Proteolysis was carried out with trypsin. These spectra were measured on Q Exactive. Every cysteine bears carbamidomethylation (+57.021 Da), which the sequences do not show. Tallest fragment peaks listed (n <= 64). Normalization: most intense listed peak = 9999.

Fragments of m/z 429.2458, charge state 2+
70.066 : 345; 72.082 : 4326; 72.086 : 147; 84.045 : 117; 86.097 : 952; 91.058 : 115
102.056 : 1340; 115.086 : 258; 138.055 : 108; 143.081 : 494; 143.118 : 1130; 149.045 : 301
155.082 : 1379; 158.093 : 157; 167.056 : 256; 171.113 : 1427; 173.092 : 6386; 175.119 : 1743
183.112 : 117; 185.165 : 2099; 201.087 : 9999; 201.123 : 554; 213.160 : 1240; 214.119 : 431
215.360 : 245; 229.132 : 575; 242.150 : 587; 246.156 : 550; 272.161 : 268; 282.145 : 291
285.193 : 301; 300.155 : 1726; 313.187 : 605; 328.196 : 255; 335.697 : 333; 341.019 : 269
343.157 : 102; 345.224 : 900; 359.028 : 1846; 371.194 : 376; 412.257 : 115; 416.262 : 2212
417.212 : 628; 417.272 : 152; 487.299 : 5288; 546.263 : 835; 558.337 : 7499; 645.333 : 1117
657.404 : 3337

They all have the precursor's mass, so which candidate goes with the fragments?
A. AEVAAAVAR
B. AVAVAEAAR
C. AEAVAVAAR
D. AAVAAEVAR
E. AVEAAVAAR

AEVAAAVAR (A).

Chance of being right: 0.99
What each peak is:
- Imm-V, 72.082
- Imm-E-H2O, 84.045
- Imm-E, 102.056
- internal AA-CO, 115.086
- internal AA, 143.081
- internal VA-CO, 143.118
- y1-NH3, 158.093
- internal VA, 171.113
- a2, 173.092
- y1, 175.119
- b2, 201.087
- internal AAA, 214.119
- y2-NH3, 229.132
- internal VAA, 242.150
- y2, 246.156
- a3, 272.161
- b3-H2O, 282.145
- b3, 300.155
- internal VAAA, 313.187
- y3-NH3, 328.196
- y3, 345.224
- b4, 371.194
- y4, 416.262
- y5, 487.299
- y6, 558.337
- y7, 657.404